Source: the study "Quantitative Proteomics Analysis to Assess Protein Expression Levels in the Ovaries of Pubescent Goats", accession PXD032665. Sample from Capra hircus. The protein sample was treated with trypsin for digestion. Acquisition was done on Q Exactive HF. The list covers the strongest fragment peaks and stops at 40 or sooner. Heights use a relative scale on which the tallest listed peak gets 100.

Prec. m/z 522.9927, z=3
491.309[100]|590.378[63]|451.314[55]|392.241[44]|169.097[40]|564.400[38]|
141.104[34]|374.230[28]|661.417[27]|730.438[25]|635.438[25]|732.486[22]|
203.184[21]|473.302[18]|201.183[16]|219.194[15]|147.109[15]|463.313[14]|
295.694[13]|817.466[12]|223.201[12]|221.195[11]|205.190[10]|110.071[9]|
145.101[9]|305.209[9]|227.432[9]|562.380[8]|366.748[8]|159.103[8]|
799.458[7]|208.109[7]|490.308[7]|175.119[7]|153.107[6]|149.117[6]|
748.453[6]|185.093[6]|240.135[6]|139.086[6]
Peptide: [iTRAQ8plex]-SVVASSPALK[iTRAQ8plex]
Estimated probability: 0.99
Other candidates: none
Modifications: an iTRAQ 8-plex tag on the N-terminus and an iTRAQ 8-plex tag on K10 | Elemental formula: C56[13C]14H123N17[15N]2O20 | Calculated monoisotopic mass: 1565.9602 Da | Precursor error: -2.5 ppm | Matched intensity: 67% | Observed mass: 1565.956 Da | Order not shown by the fragments: none
Peak labels: y1 at 451.314 | y2 at 564.400 | y3 at 635.438 | y4 at 732.486 | y4²⁺ at 366.748 | b1 at 392.241 | b2 at 491.309 | b3 at 590.378 | b4 at 661.417 | b5 at 748.453 | b2-H2O at 473.302 | b5-H2O at 730.438 | b6-H2O at 817.466 | a2 at 463.313 | a3 at 562.380 | internal PA at 169.097 | internal SP at 185.093 | intact tag at 305.209